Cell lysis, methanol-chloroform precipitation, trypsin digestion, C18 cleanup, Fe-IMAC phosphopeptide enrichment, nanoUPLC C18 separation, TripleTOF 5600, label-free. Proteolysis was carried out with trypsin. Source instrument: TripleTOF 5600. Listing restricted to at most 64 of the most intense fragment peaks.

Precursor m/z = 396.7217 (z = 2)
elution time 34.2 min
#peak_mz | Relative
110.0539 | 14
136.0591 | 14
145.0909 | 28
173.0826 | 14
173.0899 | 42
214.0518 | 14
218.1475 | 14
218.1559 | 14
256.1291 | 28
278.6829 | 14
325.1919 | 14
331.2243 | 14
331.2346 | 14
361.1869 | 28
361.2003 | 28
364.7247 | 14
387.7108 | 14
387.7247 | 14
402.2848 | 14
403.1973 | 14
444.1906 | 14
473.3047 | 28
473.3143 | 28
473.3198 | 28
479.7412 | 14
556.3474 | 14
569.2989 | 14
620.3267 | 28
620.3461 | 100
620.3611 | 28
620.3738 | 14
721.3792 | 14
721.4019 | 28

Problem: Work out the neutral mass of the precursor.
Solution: 791.429 Da, from (m/z − 1.00728) × 2.

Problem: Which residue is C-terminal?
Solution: The residue is lysine (K).

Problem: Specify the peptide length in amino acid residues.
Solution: 8 amino acid residues.

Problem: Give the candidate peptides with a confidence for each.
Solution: ATM(ox)AALAK
Match probability: 98%

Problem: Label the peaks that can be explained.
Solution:
b(2): 173.0899
y(2): 218.1475
b(3)-CH4SO: 256.1291
y(3): 331.2346
y(7)^2: 361.2003
precursor-H2O^2: 387.7108
b(5)-H2O: 444.1906
y(5): 473.3047
y(6)-CH4SO: 556.3474
y(6): 620.3461
y(7): 721.4019

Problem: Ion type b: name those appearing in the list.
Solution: b2.

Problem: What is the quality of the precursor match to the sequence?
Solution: m/z calculated: 396.7178. Resulting error: +9.7 ppm.

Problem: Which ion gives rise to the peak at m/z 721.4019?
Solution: Peak at m/z 721.4019, assigned y(7): the last 7 residues (TMAALAK), charge 1+.

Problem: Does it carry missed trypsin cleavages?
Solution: No missed cleavages.